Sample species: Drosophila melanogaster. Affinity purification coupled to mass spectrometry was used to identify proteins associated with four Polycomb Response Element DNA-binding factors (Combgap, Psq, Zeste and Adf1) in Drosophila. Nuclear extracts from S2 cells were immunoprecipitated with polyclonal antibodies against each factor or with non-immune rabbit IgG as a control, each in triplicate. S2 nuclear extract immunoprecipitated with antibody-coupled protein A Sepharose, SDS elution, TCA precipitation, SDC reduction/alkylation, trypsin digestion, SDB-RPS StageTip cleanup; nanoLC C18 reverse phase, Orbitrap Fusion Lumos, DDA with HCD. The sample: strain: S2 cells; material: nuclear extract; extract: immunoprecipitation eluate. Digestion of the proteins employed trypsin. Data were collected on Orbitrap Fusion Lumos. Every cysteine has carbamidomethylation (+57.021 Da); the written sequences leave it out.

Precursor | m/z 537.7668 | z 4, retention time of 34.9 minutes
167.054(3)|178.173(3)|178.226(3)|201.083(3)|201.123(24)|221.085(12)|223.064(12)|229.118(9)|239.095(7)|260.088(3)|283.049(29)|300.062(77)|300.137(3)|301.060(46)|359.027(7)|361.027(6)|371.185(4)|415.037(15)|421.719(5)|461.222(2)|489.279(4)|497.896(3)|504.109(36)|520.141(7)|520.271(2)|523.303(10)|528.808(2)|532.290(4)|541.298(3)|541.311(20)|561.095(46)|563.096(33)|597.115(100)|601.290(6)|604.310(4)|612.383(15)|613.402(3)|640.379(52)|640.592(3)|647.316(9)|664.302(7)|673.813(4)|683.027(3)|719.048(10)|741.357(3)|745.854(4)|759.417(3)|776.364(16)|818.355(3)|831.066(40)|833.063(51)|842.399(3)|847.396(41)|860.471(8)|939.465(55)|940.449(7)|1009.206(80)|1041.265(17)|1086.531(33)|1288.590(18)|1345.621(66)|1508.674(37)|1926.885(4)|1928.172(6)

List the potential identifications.
1. RPSLSVYGSDFPTHDGTGVR | confident

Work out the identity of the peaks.
489.279 y5, 604.310 y6, 741.357 y7, 371.185 y7(2+), 842.399 y8, 939.465 y9, 1086.531 y10, 601.290 y11(2+), 1288.590 y12, 1345.621 y13, 1508.674 y14, 541.311 b5, 640.379 b6, 860.471 b8, 461.222 y9-18(2+), 664.302 y13-18(2+), 523.303 b5-18, 612.383 a6, 260.088 internal GSD

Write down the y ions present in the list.
y5, y6, y7, y8, y9, y10, y11, y12, y13 and y14.